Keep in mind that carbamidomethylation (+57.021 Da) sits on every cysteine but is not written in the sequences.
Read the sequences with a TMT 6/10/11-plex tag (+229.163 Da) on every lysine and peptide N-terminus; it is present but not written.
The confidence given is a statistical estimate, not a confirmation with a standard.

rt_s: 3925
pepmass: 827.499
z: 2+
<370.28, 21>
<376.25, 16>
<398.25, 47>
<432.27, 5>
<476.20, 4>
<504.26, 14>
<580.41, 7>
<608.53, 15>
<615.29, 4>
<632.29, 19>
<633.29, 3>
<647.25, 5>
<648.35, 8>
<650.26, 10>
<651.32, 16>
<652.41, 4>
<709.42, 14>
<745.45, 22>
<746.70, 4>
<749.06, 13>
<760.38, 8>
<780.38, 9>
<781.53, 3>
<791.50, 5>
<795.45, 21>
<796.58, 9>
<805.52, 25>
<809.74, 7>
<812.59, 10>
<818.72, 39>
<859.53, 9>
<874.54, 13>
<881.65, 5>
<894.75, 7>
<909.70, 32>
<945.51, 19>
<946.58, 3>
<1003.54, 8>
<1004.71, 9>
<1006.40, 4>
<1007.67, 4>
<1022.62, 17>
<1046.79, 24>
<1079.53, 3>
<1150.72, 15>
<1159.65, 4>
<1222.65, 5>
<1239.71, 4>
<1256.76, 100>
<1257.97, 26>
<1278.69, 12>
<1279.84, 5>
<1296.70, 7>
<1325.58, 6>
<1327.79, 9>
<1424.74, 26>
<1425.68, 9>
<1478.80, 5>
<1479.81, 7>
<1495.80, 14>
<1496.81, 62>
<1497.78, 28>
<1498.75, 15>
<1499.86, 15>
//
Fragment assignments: [(370.28, "a2"), (376.25, "y1"), (398.25, "b2"), (504.26, "y2"), (608.53, "b4"), (615.29, "y3-NH3"), (632.29, "y3"), (633.29, "y3 isotope"), (709.42, "b5"), (745.45, "y4"), (780.38, "b6"), (781.53, "b6 isotope"), (818.72, "parent-H2O 2+"), (874.54, "y5"), (909.70, "b7"), (945.51, "y6"), (946.58, "y6 isotope"), (1022.62, "b8"), (1046.79, "y7"), (1150.72, "b9"), (1159.65, "y8"), (1239.71, "y9-NH3"), (1256.76, "y9"), (1278.69, "b10"), (1279.84, "b10 isotope"), (1327.79, "y10")]
Matches:
1. PAPLTAEIQQK - very high
Chemical formula: C69[13C]8H130N16[15N]2O21; Calculated monoisotopic mass: 1652.9867 Da; Matched intensity: 53%; Bonds covered: 10 of 10; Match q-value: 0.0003; Species: Homo sapiens; Residues the ladder does not order: none

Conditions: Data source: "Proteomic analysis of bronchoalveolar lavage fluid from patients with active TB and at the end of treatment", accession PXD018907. In terms of species, the sample is from Homo sapiens. Sample conditions: material: bronchoalveolar lavage fluid supernatant; mixed groups: active TB pretreatment and end of treatment in one TMT set; extract: albumin and IgG depleted, C18 StageTip fractionated peptides; fraction: fraction 5. Digestion was done with trypsin. Acquired on Orbitrap Fusion Lumos with CID. Fragment m/z values are accurate only to about 0.5.